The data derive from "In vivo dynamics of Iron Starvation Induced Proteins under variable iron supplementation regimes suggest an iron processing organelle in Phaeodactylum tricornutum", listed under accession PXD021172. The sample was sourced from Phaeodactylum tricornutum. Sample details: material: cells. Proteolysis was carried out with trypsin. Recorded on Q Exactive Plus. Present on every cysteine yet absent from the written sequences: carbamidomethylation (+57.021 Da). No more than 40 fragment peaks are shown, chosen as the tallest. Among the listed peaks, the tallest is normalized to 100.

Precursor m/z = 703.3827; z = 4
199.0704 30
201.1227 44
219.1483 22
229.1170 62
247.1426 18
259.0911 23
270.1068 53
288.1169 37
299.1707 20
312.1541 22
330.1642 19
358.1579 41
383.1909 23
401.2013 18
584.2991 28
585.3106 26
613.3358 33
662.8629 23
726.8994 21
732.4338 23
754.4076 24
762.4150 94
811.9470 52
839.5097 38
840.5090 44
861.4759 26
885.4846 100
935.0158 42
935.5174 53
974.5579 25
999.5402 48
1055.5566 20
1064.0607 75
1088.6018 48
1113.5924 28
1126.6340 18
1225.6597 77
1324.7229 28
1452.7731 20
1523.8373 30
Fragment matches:
* 732.43 = y6
* 861.48 = y7 +E
* 974.56 = y8 +L
* 1088.60 = y9 +N
* 1225.66 = y10 +H
* 613.34 = y10^2
* 1324.72 = y11 +V
* 662.86 = y11^2
* 1452.77 = y12 +Q
* 726.90 = y12^2
* 1523.84 = y13 +A
* 762.42 = y13^2
* 811.95 = y14^2 +V
* 885.48 = y15^2 +F
* 935.02 = y16^2 +V
* 999.54 = y17^2 +E
* 1064.06 = y18^2 +E
* 1113.59 = y19^2 +V
* 1055.56 = y18-NH3^2
* 201.12 = int(LD-CO)
* 219.15 = int(VF-CO)
* 229.12 = int(LD)
* 247.14 = int(VF)
* 259.09 = int(EE)
* 270.11 = int(DTA-H2O)
* 288.12 = int(DTA)
* 299.17 = int(VAQ)
* 312.15 = int(LDT-H2O)
* 330.16 = int(LDT)
* 358.16 = int(VEE)
* 401.20 = int(LDTA)
* 935.52 = y16^2+i
Call: ALLDTAVEEVFVAQVHNLEQSTLKR, 0.99
Mods: none | Chemical formula: C124H204N34O40 | Calculated mass: 2809.4974 Da | Precursor error: +1.5 ppm | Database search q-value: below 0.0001 | Protein match: Uncharacterized protein (PTTT1_LOCUS10866, A0A8J9X0C9) | Protein positions: 125-149 | Observed mass: 2809.502 Da | Residues the ladder does not order: A1-A6, Q20-R25